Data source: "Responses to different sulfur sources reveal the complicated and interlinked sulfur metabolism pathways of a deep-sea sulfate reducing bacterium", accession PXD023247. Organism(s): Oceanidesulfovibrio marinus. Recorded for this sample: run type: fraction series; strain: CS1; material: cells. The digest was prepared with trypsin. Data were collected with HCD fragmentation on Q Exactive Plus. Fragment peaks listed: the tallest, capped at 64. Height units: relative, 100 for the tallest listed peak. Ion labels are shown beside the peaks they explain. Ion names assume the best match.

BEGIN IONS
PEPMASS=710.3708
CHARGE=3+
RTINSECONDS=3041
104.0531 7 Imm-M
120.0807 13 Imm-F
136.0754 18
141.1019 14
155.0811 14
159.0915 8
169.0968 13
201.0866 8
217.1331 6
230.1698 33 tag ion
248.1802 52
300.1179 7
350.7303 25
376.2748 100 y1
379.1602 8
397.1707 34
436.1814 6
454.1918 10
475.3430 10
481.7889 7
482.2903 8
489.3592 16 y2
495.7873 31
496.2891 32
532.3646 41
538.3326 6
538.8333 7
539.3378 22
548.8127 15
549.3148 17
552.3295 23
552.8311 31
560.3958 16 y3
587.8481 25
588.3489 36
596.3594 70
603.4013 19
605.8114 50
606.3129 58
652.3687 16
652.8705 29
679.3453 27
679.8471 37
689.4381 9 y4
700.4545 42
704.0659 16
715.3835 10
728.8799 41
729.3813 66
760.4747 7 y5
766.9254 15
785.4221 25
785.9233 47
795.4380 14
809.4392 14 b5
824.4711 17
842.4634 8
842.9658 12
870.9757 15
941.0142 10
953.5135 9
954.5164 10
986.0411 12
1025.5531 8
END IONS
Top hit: (tmt)-FGFVEMDDAGAAEAIK(tmt), fairly confident
Mods: a TMT 6/10/11-plex tag on the N-terminus and a TMT 6/10/11-plex tag on K16
Chemical formula: C90[13C]8H151N19[15N]2O29S
Monoisotopic mass: 2128.0916 Da
Precursor error: -0.5 ppm
Explained intensity: 15%
Cleavages seen: 6 of 15
From protein: RNA-binding protein (DQK91_13565, A0A6P1ZFQ6)
Protein positions: 46-61
Termini: one end was not made by the enzyme
Stretches of unproven order: F1-E5, M6-A11